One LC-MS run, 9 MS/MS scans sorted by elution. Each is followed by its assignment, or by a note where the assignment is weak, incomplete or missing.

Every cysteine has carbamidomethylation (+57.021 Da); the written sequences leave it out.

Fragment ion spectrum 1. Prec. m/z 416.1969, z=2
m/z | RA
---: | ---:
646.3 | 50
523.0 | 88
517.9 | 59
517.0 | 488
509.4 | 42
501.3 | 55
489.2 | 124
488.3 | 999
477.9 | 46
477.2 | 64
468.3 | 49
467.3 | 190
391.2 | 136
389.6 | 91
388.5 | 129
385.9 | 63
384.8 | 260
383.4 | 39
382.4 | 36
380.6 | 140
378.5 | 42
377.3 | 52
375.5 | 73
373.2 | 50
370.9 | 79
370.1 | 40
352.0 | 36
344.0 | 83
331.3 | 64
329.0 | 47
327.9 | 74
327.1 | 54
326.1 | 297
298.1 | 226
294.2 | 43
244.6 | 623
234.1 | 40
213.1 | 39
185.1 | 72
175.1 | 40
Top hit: EDVPSER
Estimated confidence: highly likely
Backbone bonds with an ion: 3 of 6; Organism: Bos taurus
Assigned peaks: 488.3 y4+, 244.6 y4++, 326.1 b3-H2O+, 391.2 y3+, 489.2 y4+ isotope, 344.0 b3+, 373.2 y3-H2O+, 175.1 y1+

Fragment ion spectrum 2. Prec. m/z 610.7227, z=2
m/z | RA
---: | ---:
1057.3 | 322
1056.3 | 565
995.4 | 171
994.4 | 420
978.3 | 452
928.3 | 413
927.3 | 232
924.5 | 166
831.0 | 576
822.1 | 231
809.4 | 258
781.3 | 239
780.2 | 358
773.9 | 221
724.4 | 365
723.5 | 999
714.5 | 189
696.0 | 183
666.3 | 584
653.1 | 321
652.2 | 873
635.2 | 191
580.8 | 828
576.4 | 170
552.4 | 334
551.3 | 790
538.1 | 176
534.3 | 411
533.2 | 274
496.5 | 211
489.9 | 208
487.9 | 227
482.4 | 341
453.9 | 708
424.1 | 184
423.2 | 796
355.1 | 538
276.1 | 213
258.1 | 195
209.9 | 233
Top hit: unidentified

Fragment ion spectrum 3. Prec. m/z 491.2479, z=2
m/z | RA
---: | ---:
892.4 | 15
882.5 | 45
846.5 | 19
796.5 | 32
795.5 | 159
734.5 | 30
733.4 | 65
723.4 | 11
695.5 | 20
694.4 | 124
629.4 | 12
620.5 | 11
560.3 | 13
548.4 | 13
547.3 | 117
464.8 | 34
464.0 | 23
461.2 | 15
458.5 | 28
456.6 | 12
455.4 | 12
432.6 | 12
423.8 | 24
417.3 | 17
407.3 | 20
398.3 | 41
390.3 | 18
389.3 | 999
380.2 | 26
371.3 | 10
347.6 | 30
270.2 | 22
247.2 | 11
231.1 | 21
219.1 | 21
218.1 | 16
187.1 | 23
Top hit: VSTFAEEAK
Estimated confidence: highly likely
Backbone bonds with an ion: 4 of 8
Assigned peaks: 389.3 y7-H2O++, 795.5 y7+, 694.4 y6+, 547.3 y5+, 882.5 y8+, 398.3 y7++, 796.5 y7+ isotope, 187.1 b2+, 270.2 b3-H2O+, 407.3 a4+, 695.5 y6+ isotope, 548.4 y5+ isotope

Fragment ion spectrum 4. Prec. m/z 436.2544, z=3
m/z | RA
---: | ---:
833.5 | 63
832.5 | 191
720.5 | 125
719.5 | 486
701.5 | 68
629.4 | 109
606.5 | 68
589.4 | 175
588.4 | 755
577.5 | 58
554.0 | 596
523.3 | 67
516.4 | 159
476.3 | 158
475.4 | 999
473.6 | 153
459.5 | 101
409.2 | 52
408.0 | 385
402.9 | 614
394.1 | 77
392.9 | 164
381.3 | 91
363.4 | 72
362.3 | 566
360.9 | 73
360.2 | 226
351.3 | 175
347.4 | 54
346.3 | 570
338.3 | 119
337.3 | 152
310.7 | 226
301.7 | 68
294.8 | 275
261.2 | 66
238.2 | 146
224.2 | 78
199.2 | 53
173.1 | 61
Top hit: QAYLISIRTNK
Estimated confidence: less likely
Lower-ranked matches: IFQNVVIFAQK, less likely
Another sequence also explains some of the peaks.
Assigned peaks (best match): 362.3 y3+, 473.6 b8++, 701.5 y6-NH3+, 261.2 y2+

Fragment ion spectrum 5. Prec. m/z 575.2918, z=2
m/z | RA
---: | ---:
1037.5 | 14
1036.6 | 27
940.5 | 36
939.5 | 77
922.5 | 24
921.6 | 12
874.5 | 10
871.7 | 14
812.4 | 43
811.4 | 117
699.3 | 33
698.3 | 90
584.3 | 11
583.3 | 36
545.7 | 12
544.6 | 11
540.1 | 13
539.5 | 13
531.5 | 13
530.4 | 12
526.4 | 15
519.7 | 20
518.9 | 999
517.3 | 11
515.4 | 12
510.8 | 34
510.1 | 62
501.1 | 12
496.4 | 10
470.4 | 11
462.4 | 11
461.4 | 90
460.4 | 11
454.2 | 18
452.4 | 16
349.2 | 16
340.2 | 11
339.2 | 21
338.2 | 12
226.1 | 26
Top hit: IPQIDSFSDK
Estimated confidence: almost certain
Backbone bonds with an ion: 5 of 9; Organism: Mesomycoplasma hyopneumoniae
Assigned peaks: 518.9 y9++, 811.4 y7+, 461.4 y8-H2O++, 698.3 y6+, 939.5 y8+, 812.4 y7+ isotope, 940.5 y8+ isotope, 583.3 y5+, 699.3 y6+ isotope, 1036.6 y9+, 922.5 y8-NH3+, 339.2 b3+, 1037.5 y9+ isotope, 584.3 y5+ isotope

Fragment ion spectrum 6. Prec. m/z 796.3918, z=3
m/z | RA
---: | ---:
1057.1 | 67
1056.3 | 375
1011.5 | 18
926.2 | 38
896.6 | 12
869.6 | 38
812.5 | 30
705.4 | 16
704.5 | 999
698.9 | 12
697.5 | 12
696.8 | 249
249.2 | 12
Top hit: YIPYINPSETINQNVDHQNK
Estimated confidence: about even
Assigned peaks: 704.5 y18+++, 1056.3 y18++, 869.6 y15++, 926.2 y16++, 812.5 y14++, 249.2 a2+

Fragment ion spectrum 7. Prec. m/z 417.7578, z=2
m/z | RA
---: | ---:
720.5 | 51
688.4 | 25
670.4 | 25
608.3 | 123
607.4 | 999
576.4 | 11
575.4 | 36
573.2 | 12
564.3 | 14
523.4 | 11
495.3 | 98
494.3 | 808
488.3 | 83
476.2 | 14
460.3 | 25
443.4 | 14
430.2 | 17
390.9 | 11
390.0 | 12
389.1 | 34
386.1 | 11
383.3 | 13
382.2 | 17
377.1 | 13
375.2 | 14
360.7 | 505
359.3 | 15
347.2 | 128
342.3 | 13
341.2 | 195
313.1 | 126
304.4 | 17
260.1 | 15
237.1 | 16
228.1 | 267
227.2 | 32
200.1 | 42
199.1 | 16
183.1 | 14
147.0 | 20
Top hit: GGIIFSIK
Estimated confidence: almost certain
Backbone bonds with an ion: 6 of 7; Organism: Mesomycoplasma hyopneumoniae
Assigned peaks: 607.4 y5+, 494.3 y4+, 360.7 y6++, 228.1 b3+, 341.2 b4+, 347.2 y3+, 608.3 y5+ isotope, 495.3 y4+ isotope, 488.3 b5+, 720.5 y6+, 200.1 a3+, 575.4 b6+, 460.3 a5+, 688.4 b7+, 670.4 b7-H2O+, 576.4 b6+ isotope

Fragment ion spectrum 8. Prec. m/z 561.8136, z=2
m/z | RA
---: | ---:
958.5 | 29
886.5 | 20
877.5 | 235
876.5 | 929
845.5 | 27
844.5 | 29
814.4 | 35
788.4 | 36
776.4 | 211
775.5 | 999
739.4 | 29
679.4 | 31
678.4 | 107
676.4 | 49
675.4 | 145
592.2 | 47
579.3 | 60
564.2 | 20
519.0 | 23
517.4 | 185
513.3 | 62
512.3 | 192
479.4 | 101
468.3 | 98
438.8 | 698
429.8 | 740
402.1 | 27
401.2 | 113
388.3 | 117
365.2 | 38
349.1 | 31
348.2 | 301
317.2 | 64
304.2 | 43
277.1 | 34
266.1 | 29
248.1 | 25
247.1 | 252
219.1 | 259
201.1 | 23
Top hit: FVTPVFDGIK
Estimated confidence: highly likely
Backbone bonds with an ion: 5 of 9; Organism: Mesomycoplasma hyopneumoniae
Assigned peaks: 775.5 y7+, 876.5 y8+, 429.8 y8-H2O++, 438.8 y8++, 348.2 b3+, 219.1 a2+, 247.1 b2+, 877.5 y8+ isotope, 776.4 y7+ isotope, 388.3 y7++, 678.4 y6+, 479.4 y9-H2O++, 317.2 y3+, 579.3 y5+, 788.4 b7-H2O+, 679.4 y6+ isotope

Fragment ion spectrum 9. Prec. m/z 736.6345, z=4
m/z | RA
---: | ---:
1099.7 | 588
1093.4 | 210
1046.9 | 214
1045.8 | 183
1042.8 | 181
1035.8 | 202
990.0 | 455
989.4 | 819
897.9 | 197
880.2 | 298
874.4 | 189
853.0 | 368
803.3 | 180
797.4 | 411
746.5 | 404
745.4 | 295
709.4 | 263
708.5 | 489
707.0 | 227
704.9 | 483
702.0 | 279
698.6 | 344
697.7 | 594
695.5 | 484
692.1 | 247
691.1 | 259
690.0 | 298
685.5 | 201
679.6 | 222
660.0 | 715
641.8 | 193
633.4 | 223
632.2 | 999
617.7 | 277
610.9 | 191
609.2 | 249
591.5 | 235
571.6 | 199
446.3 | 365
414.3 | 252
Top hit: not identified

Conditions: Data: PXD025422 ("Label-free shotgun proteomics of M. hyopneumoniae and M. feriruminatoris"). Organisms in this study: Mesomycoplasma hyopneumoniae 232 and Mycoplasma feriruminatoris. The sample: strain: 232; material: cells; medium: Hayflick medium without glucose with 0.5% sodium pyruvate; time: 48 h growth. Digestion of the proteins employed trypsin. The mass spectrometer used was LTQ Orbitrap Velos, with CID as the fragmentation method. Expect fragment mass errors of up to 0.5 m/z.